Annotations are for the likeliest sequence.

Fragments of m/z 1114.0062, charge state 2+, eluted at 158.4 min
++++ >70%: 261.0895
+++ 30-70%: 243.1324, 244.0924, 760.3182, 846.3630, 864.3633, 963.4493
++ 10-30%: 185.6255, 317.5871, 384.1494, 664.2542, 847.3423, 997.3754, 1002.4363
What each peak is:
243.1324 internal LE
244.0924 b2
261.0895 y2-H2O
384.1494 b4-H2O
664.2542 b6
846.3630 b8-H2O
847.3423 b8-NH3
864.3633 b8
963.4493 b9
ID: DQASDFTVVLEEMEQLLEM 0.60; something unlisted 0.40

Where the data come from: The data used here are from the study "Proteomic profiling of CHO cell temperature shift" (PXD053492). Source organism: Cricetulus griseus. Experimental condition: strain: CHO-K1 (monoclonal antibody producing); material: cells; medium: SFM-II; treatment: temperature shift to 31 °C. Protein digestion was performed with trypsin. MS instrument: Orbitrap Eclipse | fragmentation: HCD.